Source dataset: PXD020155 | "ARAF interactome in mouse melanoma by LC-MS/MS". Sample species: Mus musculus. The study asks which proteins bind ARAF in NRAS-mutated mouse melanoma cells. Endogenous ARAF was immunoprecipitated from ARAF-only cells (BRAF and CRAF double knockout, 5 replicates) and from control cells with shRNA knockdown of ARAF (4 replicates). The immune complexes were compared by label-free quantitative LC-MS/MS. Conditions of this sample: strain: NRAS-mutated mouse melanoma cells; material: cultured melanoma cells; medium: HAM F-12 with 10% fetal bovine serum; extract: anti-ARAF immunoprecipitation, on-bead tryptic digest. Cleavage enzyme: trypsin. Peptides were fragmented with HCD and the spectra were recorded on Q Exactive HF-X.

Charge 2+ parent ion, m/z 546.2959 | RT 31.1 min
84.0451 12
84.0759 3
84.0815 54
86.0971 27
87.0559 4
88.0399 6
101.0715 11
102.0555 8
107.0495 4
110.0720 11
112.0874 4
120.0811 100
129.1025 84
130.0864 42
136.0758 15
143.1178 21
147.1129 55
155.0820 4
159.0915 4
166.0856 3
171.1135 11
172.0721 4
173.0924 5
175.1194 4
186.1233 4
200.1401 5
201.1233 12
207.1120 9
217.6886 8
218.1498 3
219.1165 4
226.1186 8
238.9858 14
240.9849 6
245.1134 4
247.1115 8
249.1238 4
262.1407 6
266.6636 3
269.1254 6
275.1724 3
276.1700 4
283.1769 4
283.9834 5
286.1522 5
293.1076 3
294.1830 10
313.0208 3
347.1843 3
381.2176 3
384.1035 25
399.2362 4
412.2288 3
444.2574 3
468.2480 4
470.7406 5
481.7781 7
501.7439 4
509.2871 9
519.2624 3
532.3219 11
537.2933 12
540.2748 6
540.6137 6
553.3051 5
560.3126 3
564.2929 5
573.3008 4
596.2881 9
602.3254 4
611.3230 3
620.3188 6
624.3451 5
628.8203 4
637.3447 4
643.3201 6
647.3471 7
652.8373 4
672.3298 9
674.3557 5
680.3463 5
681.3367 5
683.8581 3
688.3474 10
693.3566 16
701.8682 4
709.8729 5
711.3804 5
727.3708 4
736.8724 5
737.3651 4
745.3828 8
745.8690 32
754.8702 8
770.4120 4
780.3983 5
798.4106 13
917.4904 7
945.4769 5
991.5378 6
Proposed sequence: ERIPGASSFK (0.99)
PTMs: none
Theoretical neutral mass: 1090.5771 Da
Precursor error: +0.1 ppm
Share of listed intensity explained: 52%
Cleavages seen: 8 of 9
Protein: Protein PML (Pml, Q60953)
Neutral mass: 1090.577 Da
Order not fixed by the main ion series: P4-G5
Ions assigned:
- 84.0451: E-H2O immonium
- 84.0815: K-NH3 immonium
- 86.0971: L/I immonium
- 102.0555: a1+
- 112.0874: R-NH3 immonium
- 120.0811: F immonium
- 129.1025: y1-H2O+
- 130.0864: y1-NH3+
- 147.1129: y1+
- 226.1186: internal PGA
- 269.1254: b2-NH3+
- 276.1700: y2-H2O+
- 286.1522: b2+
- 294.1830: y2+
- 347.1843: y7++
- 381.2176: y3+
- 399.2362: b3+
- 468.2480: y4+
- 481.7781: y9++
- 537.2933: precursor-H2O++
- 553.3051: b5+
- 624.3451: b6+
- 693.3566: y7+
- 711.3804: b7+
- 780.3983: b8-H2O+
- 798.4106: b8+
- 917.4904: a9+
- 945.4769: b9+
Apparently also in the isolation window: GLVM(ox)VKPGSIQPHQK, 3+, precursor 545.64. Ions: b2+ 171.1135, y2+ 275.1724, y3+ 412.2288, y4+ 509.2871, y5+ 637.3447, y9+ 991.5378